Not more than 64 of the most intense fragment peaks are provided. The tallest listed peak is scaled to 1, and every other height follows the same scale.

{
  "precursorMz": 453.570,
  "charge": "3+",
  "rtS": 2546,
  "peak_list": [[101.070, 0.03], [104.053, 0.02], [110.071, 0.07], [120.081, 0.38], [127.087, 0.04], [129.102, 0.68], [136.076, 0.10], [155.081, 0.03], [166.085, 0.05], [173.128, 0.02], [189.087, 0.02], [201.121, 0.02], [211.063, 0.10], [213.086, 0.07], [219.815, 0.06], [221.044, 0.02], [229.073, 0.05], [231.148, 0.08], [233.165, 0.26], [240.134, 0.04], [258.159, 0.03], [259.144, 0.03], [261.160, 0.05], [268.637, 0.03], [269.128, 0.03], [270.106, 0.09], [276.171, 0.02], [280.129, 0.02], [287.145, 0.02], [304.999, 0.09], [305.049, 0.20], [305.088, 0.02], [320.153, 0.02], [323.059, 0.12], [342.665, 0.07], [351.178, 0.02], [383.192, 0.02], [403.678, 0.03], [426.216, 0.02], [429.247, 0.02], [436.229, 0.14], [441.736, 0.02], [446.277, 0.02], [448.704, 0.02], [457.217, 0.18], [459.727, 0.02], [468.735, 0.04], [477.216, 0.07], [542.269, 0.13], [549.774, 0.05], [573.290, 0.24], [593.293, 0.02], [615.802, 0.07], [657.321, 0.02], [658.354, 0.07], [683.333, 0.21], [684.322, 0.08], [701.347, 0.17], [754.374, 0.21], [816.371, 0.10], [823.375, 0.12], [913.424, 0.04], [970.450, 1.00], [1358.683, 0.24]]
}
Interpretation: KFIGPDQHRNF, probability 99%
Mods: none
Chemical formula: C62H91N19O16
Share of listed intensity explained: 57%
Bonds covered: 10 of 10
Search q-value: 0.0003
From protein: Small ribosomal subunit protein mS39 (PTCD3, Q96EY7)
Residues the ladder does not order: none
What each peak is:
ion	m/z
immonium Q	101.070
immonium H	110.071
immonium F	120.081
internal GP-28	127.087
internal GP	155.081
y1	166.085
internal PD	213.086
internal FI-28	233.165
b2-18	258.159
b2-17	259.144
internal FI	261.160
internal GPD	270.106
b2	276.171
y2	280.129
y4^2	287.145
y5-17^2	342.665
y5^2	351.178
internal IGPD	383.192
b4-17	429.247
y3	436.229
b4	446.277
y7-17^2	448.704
y7^2	457.217
y8-17^2	477.216
y9^2	542.269
y4	573.290
y10^2	615.802
b6	658.354
y5-17	684.322
y5	701.347
y6	816.371
y7	913.424
y8	970.450

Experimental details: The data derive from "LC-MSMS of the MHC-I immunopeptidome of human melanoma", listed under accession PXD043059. Species: Homo sapiens. Recorded for this sample: extract: MHC class I immunoprecipitated peptides. Undigested sample; no protease applied. Instrument | orbitrap.